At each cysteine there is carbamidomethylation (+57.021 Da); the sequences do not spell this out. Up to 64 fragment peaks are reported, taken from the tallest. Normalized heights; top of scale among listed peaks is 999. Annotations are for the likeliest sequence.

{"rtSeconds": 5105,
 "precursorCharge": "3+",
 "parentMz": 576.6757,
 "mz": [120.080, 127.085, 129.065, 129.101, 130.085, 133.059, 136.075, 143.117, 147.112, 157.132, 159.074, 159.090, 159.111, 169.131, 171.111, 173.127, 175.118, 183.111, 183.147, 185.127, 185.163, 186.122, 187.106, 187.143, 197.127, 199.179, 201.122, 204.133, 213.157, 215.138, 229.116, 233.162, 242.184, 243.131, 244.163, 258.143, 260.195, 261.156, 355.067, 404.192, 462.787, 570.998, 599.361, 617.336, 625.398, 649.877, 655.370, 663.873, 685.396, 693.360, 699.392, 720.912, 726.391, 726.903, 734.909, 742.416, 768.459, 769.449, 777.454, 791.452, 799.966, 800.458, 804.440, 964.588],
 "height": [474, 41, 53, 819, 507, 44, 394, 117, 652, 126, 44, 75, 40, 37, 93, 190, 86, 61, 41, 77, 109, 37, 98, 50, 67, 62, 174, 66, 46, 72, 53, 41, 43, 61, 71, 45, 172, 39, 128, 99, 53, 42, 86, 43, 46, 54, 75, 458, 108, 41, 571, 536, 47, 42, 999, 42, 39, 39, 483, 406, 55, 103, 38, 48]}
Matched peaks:
* 147.112 = y1 +K
* 260.195 = y2 +L
* 804.440 = y8
* 129.065 = b2 +AG
* 462.787 = b9++
* 663.873 = b13++
* 699.392 = b14++ +A
* 734.909 = b15++ +A
* 791.452 = b16++ +L
* 129.101 = y1-H2O
* 130.085 = y1-NH3
* 242.184 = y2-H2O
* 726.391 = b15-NH3++
* 570.998 = precursor-NH3+++
* 157.132 = internal-AL-CO
* 159.074 = internal-SA
* 159.111 = internal-SV-CO
* 173.127 = internal-IS-CO
* 183.111 = internal-IS-H2O
* 185.127 = internal-AL
* 187.106 = internal-SV
* 201.122 = internal-IS
* 229.116 = internal-VE
Suggested sequence: AGVRISALRSSVEAALK 99%
Precursor error: -0.1 ppm; Share of listed intensity explained: 57%; Stretches of unproven order: A1-G2, V3-R9, S10-E13

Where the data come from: Proteins were subjected to digestion with trypsin. The instrument in this experiment was Q Exactive Plus; ions were fragmented by HCD.